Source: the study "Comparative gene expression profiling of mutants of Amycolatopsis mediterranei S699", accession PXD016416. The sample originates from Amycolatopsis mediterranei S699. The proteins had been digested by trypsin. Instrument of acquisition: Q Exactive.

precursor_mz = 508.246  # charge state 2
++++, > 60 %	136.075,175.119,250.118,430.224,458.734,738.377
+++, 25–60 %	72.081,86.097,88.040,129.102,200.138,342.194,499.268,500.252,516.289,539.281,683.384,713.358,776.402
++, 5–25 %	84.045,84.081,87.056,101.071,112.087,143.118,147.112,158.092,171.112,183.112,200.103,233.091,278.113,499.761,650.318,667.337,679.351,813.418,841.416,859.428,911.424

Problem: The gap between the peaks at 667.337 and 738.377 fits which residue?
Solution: The distance between the peaks is 71.040, which fits the residue mass of alanine (A), 71.037.

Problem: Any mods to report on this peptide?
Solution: Negative.

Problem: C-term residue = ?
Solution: K, lysine.

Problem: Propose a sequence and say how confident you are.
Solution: NYAQYQTK
Confidence: 99%

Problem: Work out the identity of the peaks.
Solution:
147.112 y1
539.281 y4
667.337 y5
738.377 y6
278.113 b2
129.102 y1-H2O
650.318 y5-NH3
87.056 a1
250.118 a2
84.045 imm. Q-NH3
84.081 imm. K-NH3
101.071 imm. Q
136.075 imm. Y

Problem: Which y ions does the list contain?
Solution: y1, y4, y5 and y6.

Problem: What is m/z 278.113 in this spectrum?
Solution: m/z 278.113 is due to b2, that is, the first 2 residues (NY), charge 1+.

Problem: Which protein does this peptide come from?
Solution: Nitroreductase (RAM_15385, A0A9R0U8H8), residues 121 to 128.

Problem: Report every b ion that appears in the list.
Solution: b2.